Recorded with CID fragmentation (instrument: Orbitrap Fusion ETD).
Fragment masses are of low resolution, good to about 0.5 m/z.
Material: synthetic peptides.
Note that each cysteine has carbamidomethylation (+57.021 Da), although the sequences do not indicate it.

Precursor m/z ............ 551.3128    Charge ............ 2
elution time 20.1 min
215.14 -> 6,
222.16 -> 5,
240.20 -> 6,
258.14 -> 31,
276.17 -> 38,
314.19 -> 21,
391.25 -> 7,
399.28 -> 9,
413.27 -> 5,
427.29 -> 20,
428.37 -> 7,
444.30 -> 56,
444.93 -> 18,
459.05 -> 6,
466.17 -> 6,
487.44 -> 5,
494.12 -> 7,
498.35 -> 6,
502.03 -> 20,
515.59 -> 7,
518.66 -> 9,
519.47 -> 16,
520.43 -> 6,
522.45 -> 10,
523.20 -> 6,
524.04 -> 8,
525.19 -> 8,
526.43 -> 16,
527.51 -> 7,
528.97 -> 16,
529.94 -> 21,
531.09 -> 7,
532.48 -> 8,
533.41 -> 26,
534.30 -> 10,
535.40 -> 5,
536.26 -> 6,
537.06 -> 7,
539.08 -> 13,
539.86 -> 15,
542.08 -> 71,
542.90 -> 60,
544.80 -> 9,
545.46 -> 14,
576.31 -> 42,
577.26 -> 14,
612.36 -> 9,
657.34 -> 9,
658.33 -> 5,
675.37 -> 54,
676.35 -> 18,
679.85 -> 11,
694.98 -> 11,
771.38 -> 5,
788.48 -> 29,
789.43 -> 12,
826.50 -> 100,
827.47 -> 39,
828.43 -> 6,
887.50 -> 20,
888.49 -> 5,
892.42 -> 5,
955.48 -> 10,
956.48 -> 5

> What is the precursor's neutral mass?
Result 1100.611 Da; calc: (m/z − 1.00728) × 2.

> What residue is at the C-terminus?
The residue is lysine (K).

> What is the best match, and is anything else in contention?
  VDVIVGKDEK | 99%

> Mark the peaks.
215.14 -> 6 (b2),
222.16 -> 5 (?),
240.20 -> 6 (?),
258.14 -> 31 (y2-18),
276.17 -> 38 (y2),
314.19 -> 21 (b3),
391.25 -> 7 (y3),
399.28 -> 9 (a4),
413.27 -> 5 (?),
427.29 -> 20 (b4),
428.37 -> 7 (b4+i),
444.30 -> 56 (y8^2),
444.93 -> 18 (?),
459.05 -> 6 (?),
466.17 -> 6 (?),
487.44 -> 5 (?),
494.12 -> 7 (?),
498.35 -> 6 (a5),
502.03 -> 20 (y9^2),
515.59 -> 7 (?),
518.66 -> 9 (?),
519.47 -> 16 (?),
520.43 -> 6 (?),
522.45 -> 10 (?),
523.20 -> 6 (?),
524.04 -> 8 (?),
525.19 -> 8 (?),
526.43 -> 16 (b5),
527.51 -> 7 (?),
528.97 -> 16 (?),
529.94 -> 21 (?),
531.09 -> 7 (?),
532.48 -> 8 (?),
533.41 -> 26 (?),
534.30 -> 10 (?),
535.40 -> 5 (?),
536.26 -> 6 (?),
537.06 -> 7 (?),
539.08 -> 13 (?),
539.86 -> 15 (?),
542.08 -> 71 (precursor-18^2),
542.90 -> 60 (?),
544.80 -> 9 (?),
545.46 -> 14 (?),
576.31 -> 42 (y5),
577.26 -> 14 (y5+i),
612.36 -> 9 (?),
657.34 -> 9 (y6-18),
658.33 -> 5 (?),
675.37 -> 54 (y6),
676.35 -> 18 (y6+i),
679.85 -> 11 (?),
694.98 -> 11 (?),
771.38 -> 5 (y7-17),
788.48 -> 29 (y7),
789.43 -> 12 (y7+i),
826.50 -> 100 (b8),
827.47 -> 39 (b8+i),
828.43 -> 6 (?),
887.50 -> 20 (y8),
888.49 -> 5 (y8+i),
892.42 -> 5 (?),
955.48 -> 10 (b9),
956.48 -> 5 (b9+i)

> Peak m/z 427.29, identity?
m/z 427.29: b4, the first 4 residues (VDVI), charge 1+.